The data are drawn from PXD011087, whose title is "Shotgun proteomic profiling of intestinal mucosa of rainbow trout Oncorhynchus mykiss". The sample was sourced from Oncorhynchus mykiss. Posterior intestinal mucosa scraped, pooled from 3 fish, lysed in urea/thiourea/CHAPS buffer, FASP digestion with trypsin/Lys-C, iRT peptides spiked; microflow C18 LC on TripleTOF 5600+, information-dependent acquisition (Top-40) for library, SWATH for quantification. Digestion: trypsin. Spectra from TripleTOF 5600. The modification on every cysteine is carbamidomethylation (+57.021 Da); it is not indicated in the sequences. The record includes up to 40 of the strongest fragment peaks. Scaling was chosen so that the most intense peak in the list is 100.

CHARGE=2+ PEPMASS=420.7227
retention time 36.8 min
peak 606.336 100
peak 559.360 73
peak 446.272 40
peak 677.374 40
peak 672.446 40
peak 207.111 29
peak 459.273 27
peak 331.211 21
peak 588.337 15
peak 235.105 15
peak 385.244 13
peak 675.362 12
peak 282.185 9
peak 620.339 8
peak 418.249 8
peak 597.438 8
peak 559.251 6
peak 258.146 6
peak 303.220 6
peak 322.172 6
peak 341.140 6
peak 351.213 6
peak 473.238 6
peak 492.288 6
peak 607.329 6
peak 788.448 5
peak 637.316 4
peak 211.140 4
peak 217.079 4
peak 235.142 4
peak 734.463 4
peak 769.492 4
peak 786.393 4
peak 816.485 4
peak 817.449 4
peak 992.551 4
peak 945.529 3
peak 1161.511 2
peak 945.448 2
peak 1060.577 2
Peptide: YAFQGVR (0.95)
Formula: C39H57N11O10; Calculated mass: 839.4290 Da; Explained intensity: 41%; Backbone bonds with an ion: 4 of 6; Measured neutral mass: 839.431 Da
Peak annotations: {"y3": 331.21, "y4": 459.27, "y5": 606.34, "y6": 677.37, "b2": 235.11, "a2": 207.11}